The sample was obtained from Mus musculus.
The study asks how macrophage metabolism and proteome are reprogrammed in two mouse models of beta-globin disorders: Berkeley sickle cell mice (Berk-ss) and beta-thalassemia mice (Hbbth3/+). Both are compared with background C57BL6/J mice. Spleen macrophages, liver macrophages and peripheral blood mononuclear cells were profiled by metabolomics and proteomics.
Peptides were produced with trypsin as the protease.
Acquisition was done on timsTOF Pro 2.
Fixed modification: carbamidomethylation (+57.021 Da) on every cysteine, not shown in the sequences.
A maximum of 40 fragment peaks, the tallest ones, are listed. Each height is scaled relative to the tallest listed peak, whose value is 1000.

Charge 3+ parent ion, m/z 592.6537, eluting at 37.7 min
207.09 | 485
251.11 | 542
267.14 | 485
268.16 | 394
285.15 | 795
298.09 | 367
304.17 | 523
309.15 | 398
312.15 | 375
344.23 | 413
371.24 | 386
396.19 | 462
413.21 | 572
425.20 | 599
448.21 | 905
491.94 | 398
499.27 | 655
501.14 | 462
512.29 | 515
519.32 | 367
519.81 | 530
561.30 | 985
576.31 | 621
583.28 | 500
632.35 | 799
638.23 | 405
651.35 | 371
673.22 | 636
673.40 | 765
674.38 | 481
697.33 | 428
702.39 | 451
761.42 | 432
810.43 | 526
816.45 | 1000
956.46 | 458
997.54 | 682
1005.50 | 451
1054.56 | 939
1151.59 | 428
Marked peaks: 632.35 [y5], 499.27 [y8^2+ +AFF], 1054.56 [y9 +G], 1151.59 [y10 +P], 576.31 [y10^2+], 285.15 [b3 +NGL], 413.21 [b4 +Q], 512.29 [b5 +V], 997.54 [b10], 267.14 [b3-18], 396.19 [b4-17], 761.42 [b8-18]
Proposed peptides:
* NGLQVLPGAFFDKLEK, probability 99%
Mods: none
Calculated mass: 1774.9618 Da
Precursor error: -12.7 ppm
Matched intensity: 34%
Bonds covered: 8 of 15
Protein's organism: Mus musculus
Order taken from the database: N1-L3, A9-F10, D12-K16